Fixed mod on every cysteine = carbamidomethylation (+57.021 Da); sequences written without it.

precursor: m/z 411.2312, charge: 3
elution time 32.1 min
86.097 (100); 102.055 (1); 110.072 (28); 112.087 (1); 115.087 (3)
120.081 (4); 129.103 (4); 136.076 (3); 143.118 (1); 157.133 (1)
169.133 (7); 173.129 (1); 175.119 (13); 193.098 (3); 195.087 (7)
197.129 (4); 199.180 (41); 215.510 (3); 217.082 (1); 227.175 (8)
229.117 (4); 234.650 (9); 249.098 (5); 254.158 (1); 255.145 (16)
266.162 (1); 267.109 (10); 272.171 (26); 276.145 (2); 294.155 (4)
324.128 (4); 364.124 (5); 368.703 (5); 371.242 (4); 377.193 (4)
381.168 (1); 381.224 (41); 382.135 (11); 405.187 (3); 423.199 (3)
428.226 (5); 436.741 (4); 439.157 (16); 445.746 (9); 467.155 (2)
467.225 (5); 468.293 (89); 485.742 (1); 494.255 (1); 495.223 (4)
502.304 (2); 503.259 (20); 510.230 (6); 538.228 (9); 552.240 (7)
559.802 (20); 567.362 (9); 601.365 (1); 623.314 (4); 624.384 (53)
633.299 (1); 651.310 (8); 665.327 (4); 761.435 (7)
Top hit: LLDEHGVPVPR
Reliability: 99%
Runners-up: none in contention
Precursor mass error: -0.2 ppm
Cleavages seen: 10 of 10
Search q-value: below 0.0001
From protein: Aminoglycoside phosphotransferase domain-containing protein (FRAAL0871, Q0RSC5)
Taxon: Frankia alni
Observed mass: 1230.672 Da
Order taken from the database: none
Peak annotations:
* 175.119 = y1
* 272.171 = y2
* 371.242 = y3
* 468.293 = y4
* 234.650 = y4++
* 567.362 = y5
* 624.384 = y6
* 761.435 = y7
* 381.224 = y7++
* 445.746 = y8++
* 503.259 = y9++
* 559.802 = y10++
* 227.175 = b2
* 665.327 = b6
* 255.145 = y2-NH3
* 436.741 = y8-H2O++
* 494.255 = y9-H2O++
* 199.180 = a2
* 169.133 = internal-VP-CO
* 195.087 = internal-HG
* 197.129 = internal-VP
* 229.117 = internal-LD
* 249.098 = internal-EH-H2O
* 267.109 = internal-EH
* 294.155 = internal-HGV
* 324.128 = internal-EHG
* 364.124 = internal-DEH-H2O
* 382.135 = internal-DEH
* 423.199 = internal-EHGV
* 439.157 = internal-DEHG
* 495.223 = internal-LDEH
* 86.097 = imm L/I
* 102.055 = imm E
* 110.072 = imm H
* 112.087 = imm R-NH3

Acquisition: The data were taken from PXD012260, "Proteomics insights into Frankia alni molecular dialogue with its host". Material from Frankia alni ACN14a was analysed. Experimental condition: strain: ACN14a. The protease used was trypsin. Instrument for these spectra: Q Exactive.